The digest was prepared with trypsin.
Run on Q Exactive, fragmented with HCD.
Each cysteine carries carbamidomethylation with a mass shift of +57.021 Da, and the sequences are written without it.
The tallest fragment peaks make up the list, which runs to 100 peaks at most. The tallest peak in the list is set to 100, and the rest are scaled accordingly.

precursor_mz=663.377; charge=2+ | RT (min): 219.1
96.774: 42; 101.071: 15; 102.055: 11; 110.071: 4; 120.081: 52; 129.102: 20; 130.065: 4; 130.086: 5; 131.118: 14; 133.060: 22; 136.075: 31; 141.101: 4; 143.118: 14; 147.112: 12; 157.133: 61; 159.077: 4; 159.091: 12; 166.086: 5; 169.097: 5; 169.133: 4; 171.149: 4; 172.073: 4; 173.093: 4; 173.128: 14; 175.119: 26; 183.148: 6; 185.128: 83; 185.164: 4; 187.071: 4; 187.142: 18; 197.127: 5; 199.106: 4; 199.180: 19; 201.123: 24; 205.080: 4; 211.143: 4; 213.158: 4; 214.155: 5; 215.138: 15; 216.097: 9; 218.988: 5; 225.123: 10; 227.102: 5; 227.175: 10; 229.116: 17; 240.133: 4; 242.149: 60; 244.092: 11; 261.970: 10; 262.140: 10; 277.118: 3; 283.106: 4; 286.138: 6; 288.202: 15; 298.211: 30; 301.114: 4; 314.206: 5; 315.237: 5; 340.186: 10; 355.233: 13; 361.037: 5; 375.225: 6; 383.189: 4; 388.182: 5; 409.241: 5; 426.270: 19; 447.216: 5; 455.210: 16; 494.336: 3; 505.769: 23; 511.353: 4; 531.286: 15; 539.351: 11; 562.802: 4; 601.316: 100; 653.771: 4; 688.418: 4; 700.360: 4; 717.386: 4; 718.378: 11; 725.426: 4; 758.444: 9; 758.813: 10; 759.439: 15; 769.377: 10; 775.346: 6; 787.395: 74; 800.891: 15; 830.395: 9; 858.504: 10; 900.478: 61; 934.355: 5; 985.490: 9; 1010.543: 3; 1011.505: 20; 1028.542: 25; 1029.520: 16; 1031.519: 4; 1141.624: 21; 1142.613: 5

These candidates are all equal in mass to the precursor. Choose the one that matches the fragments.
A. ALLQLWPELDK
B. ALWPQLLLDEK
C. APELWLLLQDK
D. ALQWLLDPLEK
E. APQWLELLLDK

Pick A, ALLQLWPELDK.

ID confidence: almost certain, 99%
Peaks accounted for:
147.112: y1
262.140: y2
375.225: y3
601.316: y5
787.395: y6
900.478: y7
1028.542: y8
1141.624: y9
185.128: b2
298.211: b3
426.270: b4
539.351: b5
725.426: b6
129.102: y1-H2O
130.086: y1-NH3
769.377: y6-H2O
1011.505: y8-NH3
505.769: y8-H2O(2+)
562.802: y9-NH3(2+)
409.241: b4-NH3
157.133: a2
199.106: int. PE-CO
199.180: int. LL-CO
201.123: int. LD-CO
214.155: int. LQ-CO
227.102: int. PE
227.175: int. LL
229.116: int. LD
242.149: int. LQ
340.186: int. PEL
355.233: int. LLQ
455.210: int. PELD
101.071: imm. Q
102.055: imm. E
159.091: imm. W